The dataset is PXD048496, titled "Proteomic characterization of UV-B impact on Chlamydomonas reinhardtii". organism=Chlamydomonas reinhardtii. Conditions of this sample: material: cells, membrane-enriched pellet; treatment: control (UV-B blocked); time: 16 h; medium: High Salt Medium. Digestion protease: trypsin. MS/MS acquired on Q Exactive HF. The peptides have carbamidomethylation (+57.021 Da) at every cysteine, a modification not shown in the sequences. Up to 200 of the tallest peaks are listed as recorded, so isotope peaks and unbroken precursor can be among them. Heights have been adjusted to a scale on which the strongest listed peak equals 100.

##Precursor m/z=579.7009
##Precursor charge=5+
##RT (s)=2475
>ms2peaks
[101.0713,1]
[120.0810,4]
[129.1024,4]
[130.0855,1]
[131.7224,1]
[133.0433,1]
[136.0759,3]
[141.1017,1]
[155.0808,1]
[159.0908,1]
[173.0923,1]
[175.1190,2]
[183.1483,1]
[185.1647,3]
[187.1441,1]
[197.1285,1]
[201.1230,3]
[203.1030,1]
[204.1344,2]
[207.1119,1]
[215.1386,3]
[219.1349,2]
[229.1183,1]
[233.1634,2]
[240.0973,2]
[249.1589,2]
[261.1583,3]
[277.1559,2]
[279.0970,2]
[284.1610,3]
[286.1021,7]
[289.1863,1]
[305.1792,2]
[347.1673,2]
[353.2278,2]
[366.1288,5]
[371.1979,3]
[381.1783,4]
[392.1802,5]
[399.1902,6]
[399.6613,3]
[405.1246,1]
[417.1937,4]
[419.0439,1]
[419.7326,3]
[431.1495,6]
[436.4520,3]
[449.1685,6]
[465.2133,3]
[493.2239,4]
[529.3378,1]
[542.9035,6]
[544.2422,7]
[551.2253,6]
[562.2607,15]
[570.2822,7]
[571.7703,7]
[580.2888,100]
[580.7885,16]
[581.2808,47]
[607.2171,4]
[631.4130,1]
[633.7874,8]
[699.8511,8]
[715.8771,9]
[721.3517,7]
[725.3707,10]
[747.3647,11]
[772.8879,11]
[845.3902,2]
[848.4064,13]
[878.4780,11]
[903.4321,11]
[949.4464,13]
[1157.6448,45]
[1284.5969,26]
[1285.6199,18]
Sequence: VEQGVVKPGDEVIFLPTHTTANPCTGK [very likely, 90%]
Mods: only the fixed ones
Formula: C127H204N34O41S
Matched intensity: 19%
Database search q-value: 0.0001
Observed mass: 2893.468 Da
Annotation:
y2 204.1344
y3 305.1792
y4 465.2133
y5 562.2607
y8 848.4064
y9 949.4464
y12 1284.5969
y14++ 772.8879
b2 229.1183
y1-H2O 129.1024
y1-NH3 130.0855
y12-H2O++ 633.7874
a2 201.1230
imm Q 101.0713
imm F 120.0810
imm C(cam) 133.0433